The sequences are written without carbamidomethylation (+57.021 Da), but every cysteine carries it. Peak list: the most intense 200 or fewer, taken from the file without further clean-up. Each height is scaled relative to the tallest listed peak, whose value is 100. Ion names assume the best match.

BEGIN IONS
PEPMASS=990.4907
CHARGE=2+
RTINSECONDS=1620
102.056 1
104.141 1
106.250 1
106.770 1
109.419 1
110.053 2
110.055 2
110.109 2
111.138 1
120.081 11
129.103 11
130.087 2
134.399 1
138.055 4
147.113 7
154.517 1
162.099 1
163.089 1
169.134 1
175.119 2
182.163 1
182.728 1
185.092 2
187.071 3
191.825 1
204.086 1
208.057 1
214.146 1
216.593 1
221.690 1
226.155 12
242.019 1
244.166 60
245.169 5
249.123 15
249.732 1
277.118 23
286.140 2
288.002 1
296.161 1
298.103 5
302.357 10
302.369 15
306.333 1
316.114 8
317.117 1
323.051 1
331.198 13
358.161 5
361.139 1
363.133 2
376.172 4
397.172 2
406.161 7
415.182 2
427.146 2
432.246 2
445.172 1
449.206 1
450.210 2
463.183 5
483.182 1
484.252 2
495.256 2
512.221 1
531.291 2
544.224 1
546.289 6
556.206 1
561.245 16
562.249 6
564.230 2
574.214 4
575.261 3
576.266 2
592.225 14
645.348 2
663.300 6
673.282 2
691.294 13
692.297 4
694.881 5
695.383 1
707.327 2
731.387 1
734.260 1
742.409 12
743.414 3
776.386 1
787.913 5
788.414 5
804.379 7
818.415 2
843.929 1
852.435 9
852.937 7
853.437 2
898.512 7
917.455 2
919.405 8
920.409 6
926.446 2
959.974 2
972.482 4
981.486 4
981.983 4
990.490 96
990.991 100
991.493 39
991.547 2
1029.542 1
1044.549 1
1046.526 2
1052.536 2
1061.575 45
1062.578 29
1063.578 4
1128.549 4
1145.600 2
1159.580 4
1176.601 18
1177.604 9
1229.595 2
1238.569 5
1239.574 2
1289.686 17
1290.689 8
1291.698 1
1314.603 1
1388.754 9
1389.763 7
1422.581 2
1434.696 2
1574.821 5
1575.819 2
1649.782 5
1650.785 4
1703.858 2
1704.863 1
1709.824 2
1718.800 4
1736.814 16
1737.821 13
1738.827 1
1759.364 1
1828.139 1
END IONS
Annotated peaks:
147.11  y1+ +K
244.17  y2+ +P
331.20  y3+ +S
432.25  y4+ +T
546.29  y5+ +N
742.41  y7+ +PV
898.51  y8+ +R
1061.58  y9+ +Y
531.29  y9++
1176.60  y10+ +D
1289.69  y11+ +I
1388.75  y12+ +V
694.88  y12++
1574.82  y14+ +GE
787.91  y14++
1703.86  y15+ +E
852.44  y15++
277.12  b2+ +FE
406.16  b3+ +E
463.18  b4+ +G
592.23  b5+ +E
691.29  b6+ +V
804.38  b7+ +I
919.41  b8+ +D
1238.57  b10+ +YR
1434.70  b12+ +PV
1649.78  b14+ +NT
1736.81  b15+ +S
129.10  y1-H2O+
130.09  y1-NH3+
226.16  y2-H2O+
1044.55  y9-NH3+
1159.58  y10-NH3+
843.93  y15-NH3++
445.17  b4-H2O+
574.21  b5-H2O+
673.28  b6-H2O+
1718.80  b15-H2O+
249.12  a2+
564.23  a5+
663.30  a6+
776.39  a7+
981.49  precursor-H2O++
990.49  precursor++
185.09  SP internal
187.07  EG internal
286.14  GEV internal
298.10  EEG-H2O internal
316.11  EEG internal
415.18  EGEV internal
102.06  immonium E
120.08  immonium F
245.17  y2+ isotope
317.12  EEG internal isotope
692.30  b6+ isotope
695.38  y12++ isotope
743.41  y7+ isotope
788.41  y14++ isotope
852.94  y15++ isotope
853.44  y15++ 2nd isotope
920.41  b8+ isotope
981.98  precursor-H2O++ isotope
990.99  precursor++ isotope
991.49  precursor++ 2nd isotope
1062.58  y9+ isotope
1063.58  y9+ 2nd isotope
1177.60  y10+ isotope
1239.57  b10+ isotope
1290.69  y11+ isotope
1291.70  y11+ 2nd isotope
1389.76  y12+ isotope
1575.82  y14+ isotope
1650.79  b14+ isotope
1704.86  y15+ isotope
1737.82  b15+ isotope
1738.83  b15+ 2nd isotope
Suggested sequence: FEEGEVIDYRPVNTSPK
Conf.: secure
Competing matches: -
PTMs: none | Elemental formula: C88H134N22O30 | Error: +1.6 ppm | Explained intensity: 83% | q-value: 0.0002 | Source protein: Succinate dehydrogenase flavoprotein subunit (sdhA, A0AAN5KTJ4) | Position in protein: 561-577 | Protein's organism: Legionella pneumophila | Measured neutral mass: 1978.967 Da | Cleavage: one end was not made by the enzyme | Residues whose order the peaks leave open: F1-E2, P11-V12

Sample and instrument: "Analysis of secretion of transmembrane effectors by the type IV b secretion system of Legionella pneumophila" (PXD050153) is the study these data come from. The sample was sourced from Legionella pneumophila. Enzyme used for proteolysis: trypsin. MS/MS on Q Exactive, fragmentation by HCD.